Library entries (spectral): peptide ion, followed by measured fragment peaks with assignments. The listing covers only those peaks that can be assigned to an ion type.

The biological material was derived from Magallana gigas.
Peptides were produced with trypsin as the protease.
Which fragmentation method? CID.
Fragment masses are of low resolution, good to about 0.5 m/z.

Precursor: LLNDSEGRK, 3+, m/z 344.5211
199.13 8 a2
227.09 7 b2
288.83 10 y5 2+
394.61 10 y7-H2O 2+ or y7-NH3 2+
403.38 100 y7 2+
459.96 38 y8 2+
Confidence: 0.95

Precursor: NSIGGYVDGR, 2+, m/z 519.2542
175.19 5 y1
232.22 6 y2
297.19 8 b3-H2O
315.21 38 b3
347.29 7 y3
355.28 3 b4-NH3
372.24 7 b4
446.27 13 y4
510.50 52 precursor-H2O 2+
574.31 3 b6-H2O
609.41 7 y5
666.53 17 y6
674.31 3 b7-NH3
691.34 39 b7
723.42 100 y7
836.44 30 y8
Confidence: 0.99

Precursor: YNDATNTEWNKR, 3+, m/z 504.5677
278.24 7 b2
524.97 28 y8 2+
560.51 25 y9 2+
618.04 100 y10 2+
666.28 9 y11-NH3 2+ or y11-H2O 2+
675.09 35 y11 2+
Confidence: 0.99

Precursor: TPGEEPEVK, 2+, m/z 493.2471
147.15 1 y1
246.23 3 y2
442.98 21 y8 2+
484.50 100 precursor-H2O 2+
730.39 2 y6
740.39 4 b7
787.42 9 y7
788.46 3 y7 M+1
839.41 2 b8
Confidence: 0.98